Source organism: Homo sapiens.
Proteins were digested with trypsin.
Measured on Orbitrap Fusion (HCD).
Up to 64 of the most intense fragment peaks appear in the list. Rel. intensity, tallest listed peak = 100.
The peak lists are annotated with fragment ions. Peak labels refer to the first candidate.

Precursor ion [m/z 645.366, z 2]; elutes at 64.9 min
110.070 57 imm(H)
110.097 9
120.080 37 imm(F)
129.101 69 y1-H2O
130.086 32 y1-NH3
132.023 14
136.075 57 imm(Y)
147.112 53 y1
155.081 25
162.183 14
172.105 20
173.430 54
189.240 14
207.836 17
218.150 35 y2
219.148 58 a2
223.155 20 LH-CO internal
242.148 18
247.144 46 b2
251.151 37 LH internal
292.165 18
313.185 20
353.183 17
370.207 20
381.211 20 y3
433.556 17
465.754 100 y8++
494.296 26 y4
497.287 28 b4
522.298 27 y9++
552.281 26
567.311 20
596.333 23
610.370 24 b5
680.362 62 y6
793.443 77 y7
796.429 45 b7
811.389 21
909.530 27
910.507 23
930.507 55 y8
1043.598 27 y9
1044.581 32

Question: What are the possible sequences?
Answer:
  VFLHLADIYAK (prob. 99%)

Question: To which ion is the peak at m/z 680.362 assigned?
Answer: The ion at m/z 680.362 is y6, corresponding to the last 6 residues (ADIYAK), charge 1+.

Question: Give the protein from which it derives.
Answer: Protein RRP5 homolog (PDCD11, Q14690), residues 1693 to 1703.

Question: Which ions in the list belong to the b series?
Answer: b2, b4, b5 and b7.